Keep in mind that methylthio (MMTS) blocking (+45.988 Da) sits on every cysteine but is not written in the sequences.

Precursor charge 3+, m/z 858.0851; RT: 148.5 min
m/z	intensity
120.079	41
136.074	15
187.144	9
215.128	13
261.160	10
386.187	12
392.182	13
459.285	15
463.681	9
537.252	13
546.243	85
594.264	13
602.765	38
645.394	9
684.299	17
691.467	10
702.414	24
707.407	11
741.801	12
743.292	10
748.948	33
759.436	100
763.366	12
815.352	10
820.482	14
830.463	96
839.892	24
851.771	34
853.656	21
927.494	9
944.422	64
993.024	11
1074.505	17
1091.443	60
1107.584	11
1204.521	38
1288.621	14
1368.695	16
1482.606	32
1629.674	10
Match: [Acetyl]-AHSSSSGSSNFLYDFLAGGVSGALAK, fairly confident
Mods: acetylation on the N-terminus
Elemental formula: C113H170N30O39
Monoisotopic mass: 2571.2241 Da
Backbone bonds with an ion: 11 of 25
Source protein: ADP/ATP translocase (POCTA_138.1.T0080113, A0A8S1SCS2)
Protein positions: 2-27
Precursor neutral mass: 2571.233 Da
Peak labels: [(759.44, "y9"), (830.46, "y10"), (1091.44, "b11"), (120.08, "Imm-F"), (602.77, "b12 2+"), (1204.52, "b12"), (1482.61, "b14"), (702.41, "y8"), (684.30, "b13 2+"), (1368.70, "y14"), (136.07, "Imm-Y"), (459.29, "y5"), (392.18, "int LYD"), (741.80, "b14 2+"), (1629.67, "b15"), (815.35, "b15 2+"), (743.29, "b8"), (261.16, "int FL"), (645.39, "y7"), (463.68, "b10-H2O 2+")]

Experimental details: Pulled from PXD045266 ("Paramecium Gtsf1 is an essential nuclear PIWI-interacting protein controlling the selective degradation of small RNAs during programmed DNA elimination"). The sample originates from Paramecium triaurelia. Experimental condition: strain: 51; material: whole cells; time: about 1.5 h before onset of autogamy; extract: anti-FLAG immunoprecipitation. enzyme=trypsin. Note that the instrument was LTQ Orbitrap Elite.